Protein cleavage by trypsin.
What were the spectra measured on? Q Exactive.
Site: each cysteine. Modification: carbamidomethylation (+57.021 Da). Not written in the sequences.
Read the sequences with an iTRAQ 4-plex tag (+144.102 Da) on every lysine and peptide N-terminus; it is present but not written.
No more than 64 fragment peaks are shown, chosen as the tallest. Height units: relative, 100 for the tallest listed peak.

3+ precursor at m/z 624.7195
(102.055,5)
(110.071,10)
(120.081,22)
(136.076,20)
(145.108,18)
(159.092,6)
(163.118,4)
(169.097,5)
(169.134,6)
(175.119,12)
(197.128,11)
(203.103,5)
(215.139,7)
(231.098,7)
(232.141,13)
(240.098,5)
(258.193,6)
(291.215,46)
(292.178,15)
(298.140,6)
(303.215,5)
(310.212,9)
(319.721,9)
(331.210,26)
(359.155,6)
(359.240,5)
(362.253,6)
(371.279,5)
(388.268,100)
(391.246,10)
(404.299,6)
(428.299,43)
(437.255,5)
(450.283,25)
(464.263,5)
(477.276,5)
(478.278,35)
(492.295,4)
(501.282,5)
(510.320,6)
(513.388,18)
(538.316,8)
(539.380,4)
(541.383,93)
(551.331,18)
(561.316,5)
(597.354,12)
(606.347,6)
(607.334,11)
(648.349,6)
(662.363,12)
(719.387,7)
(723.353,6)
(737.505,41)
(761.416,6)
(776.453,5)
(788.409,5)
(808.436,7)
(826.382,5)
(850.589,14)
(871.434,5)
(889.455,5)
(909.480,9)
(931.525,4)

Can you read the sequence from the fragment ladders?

Precursor record: m/z 624.7195 | charge 3+ | neutral mass 1871.137 Da.

Here is the y series, read from the C-terminus and starting from water plus a proton (19.018):
y1 291.215: +272.197 = K(+144.10)
y2 388.268: +97.053 = P
y3 551.331: +163.063 = Y
y5 808.436: +257.105 = a mass that would fit A + W, or E + Q
y6 909.480: +101.044 = T
Spacing between the final y ion and MH+: 962.66 = a gap, left open

The b ions, taken from the N-terminus, build up from a proton (1.007):
b1 258.193: +257.186 = L/I with the terminal +144.10
b2 371.279: +113.086 = L/I
b3 428.299: +57.020 = G
b4 541.383: +113.084 = L/I
b6 737.505: +196.122 = a mass that would fit P + V
b7 850.589: +113.084 = L/I

Across the two ladders, b 850.589 to the complement of y 909.480: 113.08 = L/I

Putting the steps together: LLGL(196.122 Da)LLT(257.105 Da)YPK. This is not a full sequence. Any L could be I.

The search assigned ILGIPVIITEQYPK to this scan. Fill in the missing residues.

196.122: PV, 196.121 by calculation
257.105: EQ, 257.101 by calculation
The whole peptide comes to 1871.138 Da, against 1871.137 measured.

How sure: 99%
Peak annotations:
ion	m/z
E immonium	102.06
Y immonium	136.08
cleaved tag	145.11
int(PV-28)	169.13
int(PV)	197.13
int(TE-28)	203.10
int(IT)	215.14
int(TE)	231.10
b1	258.19
y1	291.22
int(IPV)	310.21
int(TEQ)	359.16
b2	371.28
y2	388.27
b3	428.30
a4	513.39
b4	541.38
y3	551.33
y4-17	662.36
b6	737.51
y5	808.44
b7	850.59
y6	909.48